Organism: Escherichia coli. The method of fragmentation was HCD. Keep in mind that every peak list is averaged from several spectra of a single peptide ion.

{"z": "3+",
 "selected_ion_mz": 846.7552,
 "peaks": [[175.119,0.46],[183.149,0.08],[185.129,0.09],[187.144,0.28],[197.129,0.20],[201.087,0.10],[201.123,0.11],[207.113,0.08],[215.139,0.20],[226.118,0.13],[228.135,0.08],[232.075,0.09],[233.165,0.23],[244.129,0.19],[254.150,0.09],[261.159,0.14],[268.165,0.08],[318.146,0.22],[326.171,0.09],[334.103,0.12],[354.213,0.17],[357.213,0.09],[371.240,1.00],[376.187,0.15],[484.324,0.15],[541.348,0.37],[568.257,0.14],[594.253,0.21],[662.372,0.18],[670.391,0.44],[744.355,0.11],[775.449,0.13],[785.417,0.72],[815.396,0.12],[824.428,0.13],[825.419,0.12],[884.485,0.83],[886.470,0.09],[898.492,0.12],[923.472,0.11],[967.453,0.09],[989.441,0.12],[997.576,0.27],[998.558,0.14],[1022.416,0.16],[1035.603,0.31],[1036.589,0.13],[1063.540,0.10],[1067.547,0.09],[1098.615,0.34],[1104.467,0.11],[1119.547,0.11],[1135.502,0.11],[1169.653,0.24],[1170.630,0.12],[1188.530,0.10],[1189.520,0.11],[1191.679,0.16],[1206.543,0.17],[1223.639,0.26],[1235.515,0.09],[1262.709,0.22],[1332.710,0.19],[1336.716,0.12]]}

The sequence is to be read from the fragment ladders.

The neutral mass calculated from the precursor m/z 846.7552 and charge 3+ is 2537.244 Da.

The y series goes from the C-terminus, and its starting value is water plus a proton (19.018):
y1 175.119: +156.101 = R
y3 371.240: +196.121 = possibly P + V (order not shown)
y4 484.324: +113.084 = L/I
y5 541.348: +57.024 = G
y6 670.391: +129.043 = E
y7 785.417: +115.026 = D
y8 884.485: +99.068 = V
y9 997.576: +113.091 = L/I
y10 1098.615: +101.039 = T
y11 1169.653: +71.038 = A
y12 1332.710: +163.057 = Y
Difference between MH+ and the last y ion: 1205.54 = a stretch of undetermined residues

b series, N-terminal residue first, counted from a proton (1.007):
b2 261.159: +260.152 = possibly F + L/I (order not shown)
b3 376.187: +115.028 = D
b? 594.253: +218.066 = possibly A + M(+15.99), or M + S (order not shown)
b? 1022.416: +428.163 = a stretch of undetermined residues
b? 1135.502: +113.086 = L/I
b? 1206.543: +71.041 = A

These steps get as far as <260.152>D<218.066><428.163>LAYATLVDEGL<196.121>R, leaving the gaps open. L = Leu or Ile.

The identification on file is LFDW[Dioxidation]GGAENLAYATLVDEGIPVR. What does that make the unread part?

LF accounts for the 260.152 gap (calc. 260.152).
W[Dioxidation] accounts for the 218.066 gap (calc. 218.069).
GGAEN accounts for the 428.163 gap (calc. 428.166).
PV accounts for the 196.121 gap (calc. 196.121).
Total: 2537.244 Da calculated, 2537.244 Da from the precursor.

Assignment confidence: 0.99
Assigned peaks: y1 175.119, internal LA 185.129, internal TL-CO 187.144, internal PV 197.129, internal AE 201.087, internal TL 215.139, internal NL 228.135, a2 233.165, b2 261.159, internal GIP 268.165, internal DW[Dioxidation] 334.103, y3-NH3 354.213, y3 371.240, b3 376.187, y4 484.324, y5 541.348, b4 594.253, y6 670.391, y7 785.417, y8 884.485, y9 997.576, b9 1022.416, y10 1098.615, b10 1135.502, y11 1169.653, b11-H2O 1188.530, b11-NH3 1189.520, b11 1206.543, y12 1332.710